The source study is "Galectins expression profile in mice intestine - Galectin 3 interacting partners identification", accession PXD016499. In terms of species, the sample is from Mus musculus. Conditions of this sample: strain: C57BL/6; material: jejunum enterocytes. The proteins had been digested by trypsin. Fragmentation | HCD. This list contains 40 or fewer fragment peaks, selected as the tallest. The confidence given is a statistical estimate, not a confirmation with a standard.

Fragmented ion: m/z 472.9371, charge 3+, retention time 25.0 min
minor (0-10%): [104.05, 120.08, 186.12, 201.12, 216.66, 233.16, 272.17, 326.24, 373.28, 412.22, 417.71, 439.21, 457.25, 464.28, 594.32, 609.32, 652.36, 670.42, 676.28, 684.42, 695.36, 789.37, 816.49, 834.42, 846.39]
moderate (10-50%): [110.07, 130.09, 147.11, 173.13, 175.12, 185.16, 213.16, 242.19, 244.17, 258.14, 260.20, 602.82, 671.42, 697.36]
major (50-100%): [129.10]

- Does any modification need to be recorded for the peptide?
  Modifications to report: none.

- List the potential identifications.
  IVSGIIHHTQSPK
Confidence in the match: firm
Runners-up: none close

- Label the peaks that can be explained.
  110.07 = immonium H; 129.10 = y(1)-H2O; 130.09 = y(1)-NH3; 147.11 = y(1); 185.16 = a(2); 213.16 = b(2); 244.17 = y(2); 258.14 = int SGI; 417.71 = y(7)(2+); 602.82 = y(11)(2+); 652.36 = y(12)(2+); 697.36 = y(6); 834.42 = y(7)

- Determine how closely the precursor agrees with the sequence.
  The error is +0.7 ppm relative to the theoretical m/z of 472.9368.

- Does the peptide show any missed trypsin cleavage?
  No missed cleavages.

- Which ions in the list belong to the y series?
  y1, y2, y6, y7, y11 and y12.